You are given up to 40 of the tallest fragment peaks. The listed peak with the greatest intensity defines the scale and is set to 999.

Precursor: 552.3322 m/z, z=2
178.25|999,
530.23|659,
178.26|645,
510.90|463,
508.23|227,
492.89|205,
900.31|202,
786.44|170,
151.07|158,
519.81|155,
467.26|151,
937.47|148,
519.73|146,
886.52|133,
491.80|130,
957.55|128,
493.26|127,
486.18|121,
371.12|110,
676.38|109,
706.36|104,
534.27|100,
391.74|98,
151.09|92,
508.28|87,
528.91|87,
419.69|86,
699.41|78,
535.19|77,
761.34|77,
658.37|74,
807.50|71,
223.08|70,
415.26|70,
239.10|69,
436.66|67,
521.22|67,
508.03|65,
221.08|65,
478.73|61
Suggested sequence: RTLFASPLAK (90%)
Monoisotopic mass: 1102.6499 Da | Error: -0.0 ppm | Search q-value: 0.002 | Protein: Nuclear envelope pore membrane protein POM 121 (POM121, Q96HA1) | Position in protein: 103-112 | Order not shown by the fragments: R1-S6, P7-L8
Annotated peaks: b6 (676.38); b8 (886.52); b9 (957.55); b6-H2O (658.37)

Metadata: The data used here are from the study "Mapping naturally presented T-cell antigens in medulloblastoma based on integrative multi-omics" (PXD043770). Derived from Homo sapiens. Sample details: material: brain tumor tissue; clinical group: medulloblastoma; extract: HLA class I immunoprecipitation (W6/32). Proteolytic digestion was not part of the sample preparation. MS2 spectra: CID, acquired on Orbitrap Fusion Lumos.